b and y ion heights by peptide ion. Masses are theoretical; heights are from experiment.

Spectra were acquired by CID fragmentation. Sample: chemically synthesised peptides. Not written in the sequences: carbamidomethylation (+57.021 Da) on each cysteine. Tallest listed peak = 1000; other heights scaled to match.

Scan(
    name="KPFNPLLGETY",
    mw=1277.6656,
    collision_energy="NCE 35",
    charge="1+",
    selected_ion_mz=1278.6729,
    ions=[(810.487,1000,"b7"),(996.551,894,"b9"),(1097.599,851,"b10"),(792.414,637,"y7"),(697.403,287,"b6"),(906.457,245,"y8"),(867.509,212,"b8"),(1053.525,155,"y9"),(1150.578,146,"y10"),(487.266,92,"b4"),(582.277,68,"y5"),(469.193,63,"y4"),(584.319,24,"b5"),(695.361,15,"y6"),(412.171,13,"y3"),(373.223,5,"b3")]
)

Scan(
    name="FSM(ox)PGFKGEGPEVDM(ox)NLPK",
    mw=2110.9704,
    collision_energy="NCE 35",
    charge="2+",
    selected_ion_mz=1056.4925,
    ions=[(865.925,1000,"y16++"),(1301.604,459,"y12"),(1115.540,346,"y10"),(997.445,255,"b9"),(618.328,252,"y5"),(1494.657,242,"b14"),(939.442,166,"y17++"),(1429.699,146,"y13"),(934.913,133,"b17++"),(733.355,107,"y6"),(832.423,105,"y7"),(1868.819,95,"b17"),(811.381,88,"b7"),(683.286,86,"b6"),(1280.562,63,"b12"),(868.402,57,"b8"),(1730.842,57,"y16"),(1379.630,52,"b13"),(1244.583,44,"y11"),(715.353,37,"y13++"),(382.143,30,"b3"),(471.293,29,"y4"),(788.887,27,"y14++"),(961.466,23,"y8"),(1633.789,23,"y15"),(878.371,22,"b16++"),(357.250,21,"y3"),(1755.735,18,"b16"),(821.350,16,"b15++"),(499.226,14,"b9++"),(536.217,14,"b5"),(1576.768,14,"y14"),(479.196,9,"b4"),(622.795,8,"y11++"),(558.274,8,"y10++"),(1641.692,8,"b15"),(1058.519,6,"y9"),(576.263,6,"b11++"),(690.319,6,"b13++"),(1151.519,5,"b11"),(529.763,2,"y9++"),(651.306,2,"y12++")]
)

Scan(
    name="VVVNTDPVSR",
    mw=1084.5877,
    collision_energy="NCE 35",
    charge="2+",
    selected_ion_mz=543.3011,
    ions=[(887.458,1000,"y8"),(444.233,616,"y8++"),(788.390,613,"y7"),(458.272,455,"y4"),(199.144,396,"b2"),(628.330,326,"b6"),(674.347,307,"y6"),(573.299,263,"y5"),(513.303,196,"b5"),(412.255,158,"b4"),(298.213,145,"b3"),(262.151,97,"y2"),(175.119,89,"y1"),(493.767,84,"y9++"),(824.451,80,"b8"),(911.483,52,"b9"),(986.527,21,"y9"),(361.219,19,"y3"),(287.153,11,"y5++"),(725.383,6,"b7")]
)

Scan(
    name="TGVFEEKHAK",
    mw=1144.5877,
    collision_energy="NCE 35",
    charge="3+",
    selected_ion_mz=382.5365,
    ions=[(522.777,1000,"y9++"),(444.732,653,"y7++"),(494.267,611,"y8++"),(371.198,188,"y6++"),(306.677,111,"y5++"),(159.076,102,"b2"),(355.209,67,"y3"),(258.145,50,"b3"),(534.256,29,"b5"),(500.248,25,"b9++"),(464.730,22,"b8++"),(483.304,20,"y4"),(242.156,19,"y4++"),(612.346,18,"y5"),(147.113,17,"y1"),(218.150,14,"y2"),(741.389,14,"y6"),(405.213,11,"b4"),(178.108,8,"y3++"),(396.200,5,"b7++"),(663.298,4,"b6"),(888.457,3,"y7"),(791.393,3,"b7"),(928.452,1,"b8")]
)

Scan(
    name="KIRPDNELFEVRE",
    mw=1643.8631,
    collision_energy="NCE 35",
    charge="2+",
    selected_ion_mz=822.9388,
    ions=[(758.891,1000,"y12++"),(1035.510,866,"y8"),(610.367,750,"b5"),(1242.648,595,"b10"),(749.412,431,"b12++"),(403.230,394,"y3"),(1247.590,341,"y10"),(792.425,258,"y6"),(398.287,143,"b3"),(853.453,128,"b7"),(702.349,64,"y11++"),(671.362,63,"b11++"),(1113.605,62,"b9"),(966.537,52,"b8"),(1341.716,49,"b11"),(621.828,44,"b10++"),(679.341,44,"y5"),(921.468,43,"y7"),(724.410,41,"b6"),(532.273,27,"y4"),(304.162,26,"y2"),(461.237,19,"y7++"),(1150.537,15,"y9"),(495.340,13,"b4"),(624.299,11,"y10++"),(427.230,7,"b7++"),(1516.775,6,"y12"),(518.259,5,"y8++"),(242.186,4,"b2"),(1497.817,2,"b12"),(1403.691,2,"y11")]
)

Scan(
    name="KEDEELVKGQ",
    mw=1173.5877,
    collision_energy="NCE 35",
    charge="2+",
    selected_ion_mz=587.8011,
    ions=[(843.409,1000,"b7"),(514.767,608,"b9++"),(1028.526,441,"b9"),(971.504,408,"b8"),(1046.500,392,"y9"),(332.193,387,"y3"),(917.457,337,"y8"),(802.430,244,"y7"),(459.232,232,"y8++"),(523.754,224,"y9++"),(544.345,223,"y5"),(744.341,207,"b6"),(431.261,196,"y4"),(673.388,185,"y6"),(373.172,173,"b3"),(204.098,142,"y2"),(258.145,99,"b2"),(502.214,83,"b4"),(631.257,77,"b5"),(486.256,38,"b8++"),(422.208,19,"b7++"),(337.198,9,"y6++"),(316.132,9,"b5++")]
)